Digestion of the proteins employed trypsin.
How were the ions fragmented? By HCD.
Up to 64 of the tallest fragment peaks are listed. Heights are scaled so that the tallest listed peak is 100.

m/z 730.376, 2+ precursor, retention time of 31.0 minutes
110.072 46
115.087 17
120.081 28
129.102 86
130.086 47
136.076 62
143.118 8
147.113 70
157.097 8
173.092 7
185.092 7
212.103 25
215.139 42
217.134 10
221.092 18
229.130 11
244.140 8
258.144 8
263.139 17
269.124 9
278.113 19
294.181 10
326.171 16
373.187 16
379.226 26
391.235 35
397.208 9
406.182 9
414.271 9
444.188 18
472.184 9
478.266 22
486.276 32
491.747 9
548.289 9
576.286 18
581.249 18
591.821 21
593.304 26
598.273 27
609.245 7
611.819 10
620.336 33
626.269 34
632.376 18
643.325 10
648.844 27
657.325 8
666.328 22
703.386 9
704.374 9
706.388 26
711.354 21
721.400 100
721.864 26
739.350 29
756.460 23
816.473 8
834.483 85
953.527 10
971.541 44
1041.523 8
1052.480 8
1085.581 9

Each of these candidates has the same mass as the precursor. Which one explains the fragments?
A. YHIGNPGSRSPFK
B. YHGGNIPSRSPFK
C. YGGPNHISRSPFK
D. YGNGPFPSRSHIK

Best fit: C

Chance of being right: 0.99
Assigned peaks: y1 = 147.11, y2 = 294.18, y3 = 391.24, y4 = 478.27, y6 = 721.40, y7 = 834.48, y8 = 971.54, y8^2+ = 486.28, y9 = 1085.58, y10^2+ = 591.82, y11^2+ = 620.34, y12^2+ = 648.84, b2 = 221.09, b3 = 278.11, b6 = 626.27, b7 = 739.35, b9^2+ = 491.75, b12^2+ = 657.33, y1-H2O = 129.10, y1-NH3 = 130.09, y6-H2O = 703.39, y6-NH3 = 704.37, y7-H2O = 816.47, y8-H2O = 953.53, y11-NH3^2+ = 611.82, b5-NH3 = 472.18, b6-NH3 = 609.25, a6 = 598.27, a7 = 711.35, precursor-NH3^2+ = 721.86, SP-CO internal = 157.10, SP internal = 185.09, PN internal = 212.10, SR internal = 244.14, GPN internal = 269.12, GPNH internal = 406.18, H immonium = 110.07, F immonium = 120.08, Y immonium = 136.08